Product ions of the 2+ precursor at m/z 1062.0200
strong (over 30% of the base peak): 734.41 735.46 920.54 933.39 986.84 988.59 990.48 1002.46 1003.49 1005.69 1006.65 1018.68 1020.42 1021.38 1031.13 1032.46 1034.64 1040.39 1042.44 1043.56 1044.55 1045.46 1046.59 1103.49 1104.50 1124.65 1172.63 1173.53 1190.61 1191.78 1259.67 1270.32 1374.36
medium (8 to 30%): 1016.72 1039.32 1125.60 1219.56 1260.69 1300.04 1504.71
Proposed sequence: VSISTTM[+15.9949]GAGVAVDQAGLSASAN (confidence 55%)
Fragment annotation:
- y10, 933.39
- y11, 1032.46
- y12, 1103.49
- y14, 1259.67
- b11, 1020.42
- b13, 1190.61
- b16, 1504.71
- b11-18, 1002.46
- b11-18+i, 1003.49
- b11+i, 1021.38
- y12+i, 1104.50
- b13+i, 1191.78
- y14+i, 1260.69

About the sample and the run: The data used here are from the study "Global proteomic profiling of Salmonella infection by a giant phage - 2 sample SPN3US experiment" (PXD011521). Enzymatic digestion was performed using trypsin. Mass spectrometer used: LTQ Orbitrap Velos. The fragment scans are low resolution (about ±0.5 m/z).